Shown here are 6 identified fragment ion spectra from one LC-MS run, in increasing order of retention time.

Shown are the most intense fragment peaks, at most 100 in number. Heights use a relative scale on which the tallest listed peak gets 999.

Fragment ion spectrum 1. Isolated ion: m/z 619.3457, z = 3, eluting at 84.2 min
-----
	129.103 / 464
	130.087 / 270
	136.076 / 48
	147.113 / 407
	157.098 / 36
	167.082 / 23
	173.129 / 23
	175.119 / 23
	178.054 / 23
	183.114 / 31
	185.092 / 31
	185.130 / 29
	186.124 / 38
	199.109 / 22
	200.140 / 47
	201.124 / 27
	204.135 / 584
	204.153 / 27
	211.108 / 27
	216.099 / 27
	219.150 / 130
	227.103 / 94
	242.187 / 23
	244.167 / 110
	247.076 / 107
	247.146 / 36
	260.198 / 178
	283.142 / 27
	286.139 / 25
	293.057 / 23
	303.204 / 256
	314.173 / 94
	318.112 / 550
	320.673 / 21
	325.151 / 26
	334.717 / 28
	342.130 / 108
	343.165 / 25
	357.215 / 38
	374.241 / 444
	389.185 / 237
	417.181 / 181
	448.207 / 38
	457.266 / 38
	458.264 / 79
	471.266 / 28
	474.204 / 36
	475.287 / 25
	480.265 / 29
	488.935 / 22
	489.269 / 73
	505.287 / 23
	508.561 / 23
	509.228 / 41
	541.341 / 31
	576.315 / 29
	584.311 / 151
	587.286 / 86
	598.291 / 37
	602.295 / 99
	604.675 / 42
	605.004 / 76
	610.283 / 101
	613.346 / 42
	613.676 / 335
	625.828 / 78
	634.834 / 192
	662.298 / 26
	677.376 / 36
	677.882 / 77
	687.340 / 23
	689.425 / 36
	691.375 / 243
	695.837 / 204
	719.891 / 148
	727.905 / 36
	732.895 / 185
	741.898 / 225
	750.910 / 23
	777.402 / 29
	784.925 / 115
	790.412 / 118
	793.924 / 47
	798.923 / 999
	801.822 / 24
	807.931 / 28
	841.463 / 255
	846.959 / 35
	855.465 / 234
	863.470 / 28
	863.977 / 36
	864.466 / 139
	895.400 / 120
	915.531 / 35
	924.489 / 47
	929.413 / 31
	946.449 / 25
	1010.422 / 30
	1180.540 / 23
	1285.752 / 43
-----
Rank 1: LRLEREGSPETLTNLK (0.99)
Share of listed intensity explained: 52% | Backbone bonds with an ion: 9 of 15 | Measured neutral mass: 1855.015 Da | Stretches of unproven order: L1-R2, L3-R5, E6-S8, P9-E10
Annotation:
* 147.113 = y1
* 260.198 = y2
* 374.241 = y3
* 475.287 = y4
* 689.425 = y6
* 915.531 = y8
* 458.264 = y8^2
* 793.924 = y14^2
* 334.717 = b5^2
* 471.266 = b8^2
* 584.311 = b10^2
* 634.834 = b11^2
* 691.375 = b12^2
* 741.898 = b13^2
* 798.923 = b14^2
* 855.465 = b15^2
* 129.103 = y1-18
* 130.087 = y1-17
* 242.187 = y2-18
* 357.215 = y3-17
* 784.925 = y14-18^2
* 863.470 = y15-17^2
* 924.489 = b8-17
* 625.828 = b11-18^2
* 732.895 = b13-18^2
* 790.412 = b14-17^2
* 846.959 = b15-17^2
* 613.346 = p-18^3
* 613.676 = p-17^3
* 157.098 = internal SP-28
* 167.082 = internal SP-18
* 185.092 = internal SP
* 199.109 = internal PE-28
* 216.099 = internal TN
* 227.103 = internal PE
* 863.977 = y15-17^2+i

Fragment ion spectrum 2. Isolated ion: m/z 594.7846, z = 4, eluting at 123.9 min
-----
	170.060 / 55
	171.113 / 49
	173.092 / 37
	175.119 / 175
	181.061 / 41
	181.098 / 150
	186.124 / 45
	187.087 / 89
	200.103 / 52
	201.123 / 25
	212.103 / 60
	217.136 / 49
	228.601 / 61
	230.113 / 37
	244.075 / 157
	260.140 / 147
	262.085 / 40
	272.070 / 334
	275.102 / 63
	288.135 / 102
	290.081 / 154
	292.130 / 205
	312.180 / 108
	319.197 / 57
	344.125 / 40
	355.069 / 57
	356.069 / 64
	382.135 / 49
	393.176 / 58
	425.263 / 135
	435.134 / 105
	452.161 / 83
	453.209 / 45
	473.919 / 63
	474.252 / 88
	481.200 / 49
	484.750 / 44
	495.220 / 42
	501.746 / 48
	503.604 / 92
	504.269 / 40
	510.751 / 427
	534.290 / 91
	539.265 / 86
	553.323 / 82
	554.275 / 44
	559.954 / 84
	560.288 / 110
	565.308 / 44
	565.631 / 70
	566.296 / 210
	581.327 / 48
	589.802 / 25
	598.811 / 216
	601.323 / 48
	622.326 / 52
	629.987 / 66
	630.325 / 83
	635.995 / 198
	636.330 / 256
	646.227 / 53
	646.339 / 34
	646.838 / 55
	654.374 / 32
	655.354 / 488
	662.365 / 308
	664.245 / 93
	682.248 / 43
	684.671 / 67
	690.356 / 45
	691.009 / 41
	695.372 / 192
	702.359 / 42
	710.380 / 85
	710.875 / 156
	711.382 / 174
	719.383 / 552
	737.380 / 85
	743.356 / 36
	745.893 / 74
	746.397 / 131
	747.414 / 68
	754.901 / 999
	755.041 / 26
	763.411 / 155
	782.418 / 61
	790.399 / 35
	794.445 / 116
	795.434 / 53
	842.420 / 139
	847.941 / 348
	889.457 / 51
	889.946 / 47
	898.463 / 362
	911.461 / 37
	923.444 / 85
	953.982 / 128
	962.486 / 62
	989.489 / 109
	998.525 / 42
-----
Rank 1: EC[Carbamidomethyl]YQTWAQLEREAGTQLHR (0.99)
Share of listed intensity explained: 55% | Backbone bonds with an ion: 15 of 18 | Measured neutral mass: 2375.109 Da | Stretches of unproven order: E1-C2, E12-G14
Annotation:
* 175.119 = y1
* 312.180 = y2
* 425.263 = y3
* 553.323 = y4
* 654.374 = y5
* 911.461 = y8
* 534.290 = y9^2
* 598.811 = y10^2
* 655.354 = y11^2
* 719.383 = y12^2
* 754.901 = y13^2
* 503.604 = y13^3
* 847.941 = y14^2
* 565.631 = y14^3
* 898.463 = y15^2
* 962.486 = y16^2
* 290.081 = b2
* 682.248 = b5
* 589.802 = y10-18^2
* 646.838 = y11-17^2
* 710.380 = y12-18^2
* 710.875 = y12-17^2
* 745.893 = y13-18^2
* 746.397 = y13-17^2
* 889.457 = y15-18^2
* 889.946 = y15-17^2
* 953.982 = y16-17^2
* 272.070 = b2-18
* 435.134 = b3-18
* 664.245 = b5-18
* 262.085 = a2
* 200.103 = internal AQ
* 212.103 = internal QT-18
* 230.113 = internal QT
* 260.140 = internal TW-28
* 288.135 = internal TW
* 292.130 = internal YQ
* 393.176 = internal YQT
* 452.161 = internal C[Carbamidomethyl]YQ
* 711.382 = y12-17^2+i
Apparently also in the isolation window: VAGHSLGYGFVNYVTAK [z=3] - b2 171.113, y3 319.197, b6 565.308, y5 581.327, y6 695.372, y7 794.445, b9 842.420, b10 989.489

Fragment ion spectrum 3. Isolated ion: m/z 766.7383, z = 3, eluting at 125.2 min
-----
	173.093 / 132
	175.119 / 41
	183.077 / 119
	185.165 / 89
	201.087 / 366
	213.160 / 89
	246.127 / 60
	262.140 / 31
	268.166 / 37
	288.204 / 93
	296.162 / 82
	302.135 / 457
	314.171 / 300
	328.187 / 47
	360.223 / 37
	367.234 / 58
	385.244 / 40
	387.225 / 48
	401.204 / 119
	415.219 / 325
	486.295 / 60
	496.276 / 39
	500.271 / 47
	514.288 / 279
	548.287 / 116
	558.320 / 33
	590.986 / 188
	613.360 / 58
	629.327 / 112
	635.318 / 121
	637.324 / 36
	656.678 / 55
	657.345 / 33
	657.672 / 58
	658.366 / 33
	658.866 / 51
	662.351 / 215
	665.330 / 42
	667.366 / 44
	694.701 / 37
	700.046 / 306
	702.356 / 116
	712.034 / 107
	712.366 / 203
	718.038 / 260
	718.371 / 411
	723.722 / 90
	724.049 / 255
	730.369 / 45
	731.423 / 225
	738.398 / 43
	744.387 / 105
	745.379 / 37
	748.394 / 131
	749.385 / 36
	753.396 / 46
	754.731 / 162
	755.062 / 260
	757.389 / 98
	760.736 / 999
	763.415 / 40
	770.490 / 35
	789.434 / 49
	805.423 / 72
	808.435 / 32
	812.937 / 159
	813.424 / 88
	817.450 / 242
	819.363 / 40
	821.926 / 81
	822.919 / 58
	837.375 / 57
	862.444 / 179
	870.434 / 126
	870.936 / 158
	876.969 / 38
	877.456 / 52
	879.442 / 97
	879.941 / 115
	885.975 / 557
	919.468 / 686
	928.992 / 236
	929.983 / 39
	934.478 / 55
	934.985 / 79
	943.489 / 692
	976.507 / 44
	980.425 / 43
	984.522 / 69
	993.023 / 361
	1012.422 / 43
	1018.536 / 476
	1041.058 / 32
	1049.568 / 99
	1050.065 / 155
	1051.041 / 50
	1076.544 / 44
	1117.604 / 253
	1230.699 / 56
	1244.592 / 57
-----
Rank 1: EALVDHGDVFAGRGRLPVFDK (0.90)
Share of listed intensity explained: 40% | Backbone bonds with an ion: 9 of 20 | Measured neutral mass: 2297.193 Da | Stretches of unproven order: G7-D8, V9-F19
Annotation:
* 262.140 = y2
* 731.423 = y13^2
* 817.450 = y15^2
* 885.975 = y16^2
* 943.489 = y17^2
* 993.023 = y18^2
* 662.351 = y18^3
* 1049.568 = y19^2
* 700.046 = y19^3
* 723.722 = y20^3
* 201.087 = b2
* 314.171 = b3
* 665.330 = b6
* 837.375 = b8
* 1076.544 = b20^2
* 246.127 = y4-17^2
* 808.435 = y15-18^2
* 876.969 = y16-18^2
* 877.456 = y16-17^2
* 934.478 = y17-18^2
* 1041.058 = y19-17^2
* 183.077 = b2-18
* 296.162 = b3-18
* 819.363 = b8-18
* 173.093 = a2
* 760.736 = p-18^3
* 328.187 = internal LVD
* 934.985 = y17-18^2+i
* 1050.065 = y19^2+i

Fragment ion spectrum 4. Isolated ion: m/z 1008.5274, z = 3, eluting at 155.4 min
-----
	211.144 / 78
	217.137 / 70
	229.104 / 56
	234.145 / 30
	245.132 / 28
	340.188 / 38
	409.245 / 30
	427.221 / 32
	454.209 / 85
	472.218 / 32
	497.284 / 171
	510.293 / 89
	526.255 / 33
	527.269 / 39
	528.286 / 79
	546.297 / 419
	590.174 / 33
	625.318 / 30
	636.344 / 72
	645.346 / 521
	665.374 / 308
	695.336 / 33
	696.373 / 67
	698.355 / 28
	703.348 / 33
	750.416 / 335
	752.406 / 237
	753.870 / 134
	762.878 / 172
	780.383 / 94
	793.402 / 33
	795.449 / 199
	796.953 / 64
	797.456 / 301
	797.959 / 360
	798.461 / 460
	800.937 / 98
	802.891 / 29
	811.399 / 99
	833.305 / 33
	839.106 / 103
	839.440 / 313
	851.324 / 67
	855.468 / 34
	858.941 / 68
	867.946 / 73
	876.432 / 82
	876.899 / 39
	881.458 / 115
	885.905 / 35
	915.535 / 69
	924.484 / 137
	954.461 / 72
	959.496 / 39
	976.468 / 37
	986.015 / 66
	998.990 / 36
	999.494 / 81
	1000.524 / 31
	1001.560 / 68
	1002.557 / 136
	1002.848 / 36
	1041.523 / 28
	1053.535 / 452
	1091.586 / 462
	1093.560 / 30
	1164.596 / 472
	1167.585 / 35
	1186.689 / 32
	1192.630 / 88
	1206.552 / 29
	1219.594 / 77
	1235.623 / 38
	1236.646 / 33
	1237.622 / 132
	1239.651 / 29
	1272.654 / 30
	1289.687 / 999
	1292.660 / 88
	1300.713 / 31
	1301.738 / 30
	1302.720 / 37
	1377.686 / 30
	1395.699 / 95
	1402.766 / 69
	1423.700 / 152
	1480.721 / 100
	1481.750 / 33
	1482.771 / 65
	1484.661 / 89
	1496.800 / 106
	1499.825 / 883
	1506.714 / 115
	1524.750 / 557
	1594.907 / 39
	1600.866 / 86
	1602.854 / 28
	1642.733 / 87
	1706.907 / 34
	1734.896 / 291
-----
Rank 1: GRVQSPAVEEPSWTPLPTPLESPAPPAGR (0.99)
Share of listed intensity explained: 67% | Backbone bonds with an ion: 16 of 28 | Measured neutral mass: 3022.560 Da | Stretches of unproven order: G1-S5, P6-A7, P11-S12, P19-L20, P23-A24, P25-R29
Annotation:
* 497.284 = y5
* 665.374 = y7
* 752.406 = y8
* 881.458 = y9
* 1091.586 = y11
* 546.297 = y11^2
* 1192.630 = y12
* 1289.687 = y13
* 645.346 = y13^2
* 1402.766 = y14
* 1499.825 = y15
* 750.416 = y15^2
* 1600.866 = y16
* 800.937 = y16^2
* 986.015 = y19^2
* 1164.596 = y22^2
* 528.286 = b5
* 696.373 = b7
* 795.449 = b8
* 924.484 = b9
* 1053.535 = b10
* 527.269 = b10^2
* 1237.622 = b12
* 1423.700 = b13
* 1524.750 = b14
* 762.878 = b14^2
* 811.399 = b15^2
* 1734.896 = b16
* 867.946 = b16^2
* 1272.654 = y13-17
* 636.344 = y13-18^2
* 1239.651 = y24-18^2
* 1219.594 = b12-18
* 703.348 = b13-18^2
* 753.870 = b14-18^2
* 802.891 = b15-17^2
* 858.941 = b16-18^2
* 1395.699 = a13
* 1002.848 = p-17^3
* 211.144 = internal PL
* 340.188 = internal PLE
* 409.245 = internal TPLP
* 427.221 = internal PLES
* 472.218 = internal PSWT
* 526.255 = internal PAVEE
* 625.318 = internal PTPLES

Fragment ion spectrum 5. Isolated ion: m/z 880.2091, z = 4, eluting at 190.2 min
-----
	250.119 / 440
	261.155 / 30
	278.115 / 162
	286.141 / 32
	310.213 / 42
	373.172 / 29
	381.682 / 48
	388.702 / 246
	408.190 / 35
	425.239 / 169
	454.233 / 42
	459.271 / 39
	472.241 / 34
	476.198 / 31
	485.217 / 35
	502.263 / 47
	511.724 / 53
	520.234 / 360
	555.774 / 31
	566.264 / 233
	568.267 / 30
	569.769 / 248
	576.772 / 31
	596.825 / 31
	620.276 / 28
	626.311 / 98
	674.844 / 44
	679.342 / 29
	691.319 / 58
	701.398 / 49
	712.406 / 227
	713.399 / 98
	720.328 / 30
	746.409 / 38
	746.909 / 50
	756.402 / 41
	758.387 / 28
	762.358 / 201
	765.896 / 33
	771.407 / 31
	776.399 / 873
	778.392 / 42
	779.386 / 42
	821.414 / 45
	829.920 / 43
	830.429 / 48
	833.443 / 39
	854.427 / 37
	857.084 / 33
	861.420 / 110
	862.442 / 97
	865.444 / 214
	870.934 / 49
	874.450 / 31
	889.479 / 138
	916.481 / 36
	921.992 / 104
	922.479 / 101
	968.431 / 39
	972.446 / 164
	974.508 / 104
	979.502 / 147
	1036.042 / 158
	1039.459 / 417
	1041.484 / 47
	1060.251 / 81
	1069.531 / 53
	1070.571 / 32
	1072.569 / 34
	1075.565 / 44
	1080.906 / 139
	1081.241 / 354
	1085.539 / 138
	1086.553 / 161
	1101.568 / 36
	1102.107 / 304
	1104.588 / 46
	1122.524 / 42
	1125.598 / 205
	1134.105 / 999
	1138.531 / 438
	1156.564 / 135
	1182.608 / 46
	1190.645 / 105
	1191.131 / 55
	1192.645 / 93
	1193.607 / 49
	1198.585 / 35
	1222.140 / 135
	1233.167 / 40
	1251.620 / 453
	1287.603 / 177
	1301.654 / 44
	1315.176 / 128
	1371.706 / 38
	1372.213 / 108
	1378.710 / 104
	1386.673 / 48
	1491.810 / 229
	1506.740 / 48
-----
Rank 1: NYPEGHQAAAVLPVLDLAQRQNGWLPISAM[Oxidation]NK (0.99)
Share of listed intensity explained: 70% | Backbone bonds with an ion: 21 of 31 | Measured neutral mass: 3516.807 Da | Stretches of unproven order: N1-Y2, P3-A9, Q21-N22, S28-A29, N31-K32
Annotation:
* 261.155 = y2
* 408.190 = y3
* 566.264 = y5
* 679.342 = y6
* 776.399 = y7
* 388.702 = y7^2
* 889.479 = y8
* 1075.565 = y9
* 765.896 = y13^2
* 829.920 = y14^2
* 865.444 = y15^2
* 921.992 = y16^2
* 979.502 = y17^2
* 1036.042 = y18^2
* 1134.105 = y20^2
* 756.402 = y20^3
* 1190.645 = y21^2
* 1080.906 = y30^3
* 278.115 = b2
* 968.431 = b9
* 1039.459 = b10
* 520.234 = b10^2
* 1138.531 = b11
* 569.769 = b11^2
* 1251.620 = b12
* 626.311 = b12^2
* 674.844 = b13^2
* 1072.569 = b20^2
* 1193.607 = b22^2
* 1222.140 = b23^2
* 1315.176 = b24^2
* 1371.706 = b25^2
* 1086.553 = b30^3
* 502.263 = y5-64
* 758.387 = y7-18
* 821.414 = y14-17^2
* 833.443 = y15-64^2
* 1102.107 = y20-64^2
* 1125.598 = y20-17^2
* 476.198 = b9-17^2
* 511.724 = b10-17^2
* 250.119 = a2
* 310.213 = internal VLP
* 425.239 = internal PVLD
* 620.276 = internal PEGHQA
* 1081.241 = y30^3+i
* 1372.213 = b25^2+i

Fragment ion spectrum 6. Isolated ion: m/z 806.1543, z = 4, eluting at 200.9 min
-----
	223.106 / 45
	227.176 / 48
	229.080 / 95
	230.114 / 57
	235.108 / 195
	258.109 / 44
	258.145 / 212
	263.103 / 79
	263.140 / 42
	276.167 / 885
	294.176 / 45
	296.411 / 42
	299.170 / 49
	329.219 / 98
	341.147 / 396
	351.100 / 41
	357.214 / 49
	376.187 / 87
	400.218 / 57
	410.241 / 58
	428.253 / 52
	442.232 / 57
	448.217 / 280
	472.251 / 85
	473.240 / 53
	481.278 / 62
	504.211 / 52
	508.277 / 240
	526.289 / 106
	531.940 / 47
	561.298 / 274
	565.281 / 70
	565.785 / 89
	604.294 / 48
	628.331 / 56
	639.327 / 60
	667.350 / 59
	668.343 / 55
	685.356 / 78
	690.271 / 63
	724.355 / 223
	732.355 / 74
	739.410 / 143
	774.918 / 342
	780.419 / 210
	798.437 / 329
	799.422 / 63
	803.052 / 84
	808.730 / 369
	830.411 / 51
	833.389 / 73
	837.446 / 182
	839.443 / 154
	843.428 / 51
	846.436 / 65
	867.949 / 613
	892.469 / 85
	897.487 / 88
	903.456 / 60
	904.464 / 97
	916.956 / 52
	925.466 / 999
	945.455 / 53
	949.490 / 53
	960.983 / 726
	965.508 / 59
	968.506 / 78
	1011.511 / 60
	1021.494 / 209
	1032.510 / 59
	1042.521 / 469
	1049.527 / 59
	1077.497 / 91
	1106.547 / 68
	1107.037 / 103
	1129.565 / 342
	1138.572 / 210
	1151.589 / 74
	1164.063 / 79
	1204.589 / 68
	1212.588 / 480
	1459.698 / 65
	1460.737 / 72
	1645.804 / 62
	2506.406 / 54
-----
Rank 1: SLGVAAEGLPDQYADGEAARVWQLYIGDTR (0.99)
Share of listed intensity explained: 70% | Backbone bonds with an ion: 22 of 29 | Measured neutral mass: 3220.588 Da | Stretches of unproven order: S1-G3, A6-E7, A19-V21, G27-D28, T29-R30
Annotation:
* 276.167 = y2
* 448.217 = y4
* 561.298 = y5
* 724.355 = y6
* 837.446 = y7
* 965.508 = y8
* 1151.589 = y9
* 739.410 = y12^2
* 774.918 = y13^2
* 839.443 = y14^2
* 867.949 = y15^2
* 925.466 = y16^2
* 960.983 = y17^2
* 1042.521 = y18^2
* 1106.547 = y19^2
* 1164.063 = y20^2
* 1212.588 = y21^2
* 808.730 = y21^3
* 258.145 = b3
* 357.214 = b4
* 428.253 = b5
* 628.331 = b7
* 685.356 = b8
* 798.437 = b9
* 1138.572 = b12
* 916.956 = y16-17^2
* 410.241 = b5-18
* 481.278 = b6-18
* 667.350 = b8-18
* 780.419 = b9-18
* 329.219 = a4
* 235.108 = internal YA
* 258.109 = internal AEG
* 299.170 = internal GVAA
* 341.147 = internal PDQ
* 504.211 = internal PDQY
* 690.271 = internal PDQYAD

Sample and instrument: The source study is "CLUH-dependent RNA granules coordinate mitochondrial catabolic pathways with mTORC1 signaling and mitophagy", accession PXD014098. Organism: Mus musculus. The study asks how the mRNA-binding protein CLUH organises mitochondrial metabolism in liver cells in response to nutrients. Label-free proteomics compared primary hepatocytes from liver-specific Cluh knockout mice and wild-type littermates, under basal glucose-rich medium and after 2 h of HBSS starvation. Recorded for this sample: material: primary hepatocytes; genotype: liver-specific Cluh knockout. Digestion of the proteins employed trypsin. The instrument was Q Exactive, and the fragmentation method was HCD.